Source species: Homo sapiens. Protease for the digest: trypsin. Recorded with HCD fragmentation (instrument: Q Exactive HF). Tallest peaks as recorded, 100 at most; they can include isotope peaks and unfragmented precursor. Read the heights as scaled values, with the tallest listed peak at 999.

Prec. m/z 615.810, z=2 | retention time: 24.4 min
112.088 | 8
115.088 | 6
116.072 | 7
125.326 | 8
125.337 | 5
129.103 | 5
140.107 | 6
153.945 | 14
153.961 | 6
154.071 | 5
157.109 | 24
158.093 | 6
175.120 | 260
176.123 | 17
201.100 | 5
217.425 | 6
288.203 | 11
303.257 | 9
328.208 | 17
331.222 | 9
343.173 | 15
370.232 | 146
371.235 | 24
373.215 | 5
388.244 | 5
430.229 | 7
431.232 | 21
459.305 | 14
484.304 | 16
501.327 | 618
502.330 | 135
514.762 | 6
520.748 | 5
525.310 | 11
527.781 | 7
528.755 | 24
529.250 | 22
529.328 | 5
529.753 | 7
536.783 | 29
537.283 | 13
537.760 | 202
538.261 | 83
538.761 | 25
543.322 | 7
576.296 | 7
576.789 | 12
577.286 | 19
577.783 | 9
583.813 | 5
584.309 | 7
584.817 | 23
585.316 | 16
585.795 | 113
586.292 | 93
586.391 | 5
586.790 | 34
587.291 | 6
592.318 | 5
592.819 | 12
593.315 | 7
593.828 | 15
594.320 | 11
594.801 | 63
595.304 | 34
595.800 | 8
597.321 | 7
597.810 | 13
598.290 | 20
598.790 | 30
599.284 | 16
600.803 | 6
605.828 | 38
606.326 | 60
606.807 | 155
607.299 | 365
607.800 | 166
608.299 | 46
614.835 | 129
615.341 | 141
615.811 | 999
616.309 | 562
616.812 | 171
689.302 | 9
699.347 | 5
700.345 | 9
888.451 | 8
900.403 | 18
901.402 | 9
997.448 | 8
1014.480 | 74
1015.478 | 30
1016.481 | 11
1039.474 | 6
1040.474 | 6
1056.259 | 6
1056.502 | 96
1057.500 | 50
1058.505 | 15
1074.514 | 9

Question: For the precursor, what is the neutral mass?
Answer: From (m/z − 1.00728) × 2 we get 1229.605 Da.

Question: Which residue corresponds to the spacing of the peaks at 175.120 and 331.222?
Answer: Subtraction gives 156.102, which matches the residue mass of arginine (R) (156.101).

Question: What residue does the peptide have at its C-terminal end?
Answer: Arginine, i.e. R.

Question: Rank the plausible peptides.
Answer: RGESMQPNRR [0.90]

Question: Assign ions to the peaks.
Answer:
- precursor++, 615.811
- precursor++ M+1, 616.309
- precursor-NH3++, 607.299
- y1+, 175.120
- y9++, 537.760
- precursor++ M+2, 616.812
- precursor-NH3++ M+1, 607.800
- precursor-H2O++, 606.807
- b9+, 1056.502
- y9++ M+1, 538.261
- b9+ M+1, 1057.500
- precursor-NH3++ M+2, 608.299
- y9++ M+2, 538.761
- y1-H2O+, 157.109
- b9++, 528.755
- y9-NH3++, 529.250
- b8+, 900.403
- y1+ M+1, 176.123
- b3+, 343.173
- b9+ M+2, 1058.505
- b6+, 689.302
- y9+, 1074.514
- y2+, 331.222
- b8+ M+1, 901.402
- imm. R-NH3, 112.088
- y7+, 888.451
- y9-NH3++ M+1, 529.753
- b9-NH3+, 1039.474
- y1-NH3+, 158.093
- b9-NH3+ M+1, 1040.474

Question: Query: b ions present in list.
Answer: b3, b6, b8 and b9.

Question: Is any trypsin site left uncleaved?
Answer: Missed after R1 and R9; count 2.